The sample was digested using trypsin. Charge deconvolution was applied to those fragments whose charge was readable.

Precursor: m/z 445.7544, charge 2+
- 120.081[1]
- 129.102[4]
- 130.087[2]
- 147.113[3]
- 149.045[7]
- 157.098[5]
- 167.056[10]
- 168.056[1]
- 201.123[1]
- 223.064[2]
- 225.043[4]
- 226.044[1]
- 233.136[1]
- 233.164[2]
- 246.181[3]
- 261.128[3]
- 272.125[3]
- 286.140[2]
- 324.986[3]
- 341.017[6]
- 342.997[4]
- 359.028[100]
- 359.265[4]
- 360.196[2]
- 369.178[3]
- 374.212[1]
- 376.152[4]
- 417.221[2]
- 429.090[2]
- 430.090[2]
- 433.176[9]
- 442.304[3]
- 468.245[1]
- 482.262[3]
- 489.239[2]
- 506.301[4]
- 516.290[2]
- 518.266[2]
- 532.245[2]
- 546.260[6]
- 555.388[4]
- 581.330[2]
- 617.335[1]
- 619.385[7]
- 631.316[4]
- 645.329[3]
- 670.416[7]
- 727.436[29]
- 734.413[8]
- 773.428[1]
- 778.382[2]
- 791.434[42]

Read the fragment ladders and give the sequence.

Charge 2+ and m/z 445.7544 put the neutral mass of the precursor at 889.494 Da.

The y ions, taken from the C-terminus, build up from water plus a proton (19.018):
y1 147.113: +128.095 = K
y2 246.181: +99.068 = V
y3 359.265: +113.084 = L/I
y4 506.301: +147.036 = M(+15.99)
y5 619.385: +113.084 = L/I
y6 734.413: +115.028 = D
y7 791.434: +57.021 = G
Spacing between the final y ion and MH+: 99.07 = V

From a start of one proton (1.007), the b ions read from the N-terminal end:
b? 157.098: +156.091 = a gap, perhaps R, or G + V
b? 272.125: +115.027 = D
b? 532.245: +260.120 = a gap, perhaps L/I + M(+15.99), or P + Y
b? 645.329: +113.084 = L/I
From: last b ion; to: whole peptide (MH+ - H2O); difference: 227.16 = a gap, perhaps K + V

We match the spectrum to VGDIM(ox)IVK, calculated mass 889.494 Da. Telling L from I takes more than these masses.

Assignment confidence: firm
What each peak is: 147.11: y_1; 246.18: y_2; 359.27: y_3; 506.30: y_4; 619.39: y_5; 734.41: y_6; 791.43: y_7; 157.10: b_2; 272.13: b_3; 532.25: b_5; 645.33: b_6; 130.09: y_1-NH3; 442.30: y_4-CH4SO; 555.39: y_5-CH4SO; 670.42: y_6-CH4SO; 727.44: y_7-CH4SO; 773.43: y_7-H2O; 468.25: b_5-CH4SO; 581.33: b_6-CH4SO; 129.10: a_2; 617.34: a_6; 286.14: internal GDI; 360.20: internal M(ox)IV; 374.21: internal IM(ox)I; 376.15: internal DIM(ox); 433.18: internal GDIM(ox); 489.24: internal DIM(ox)I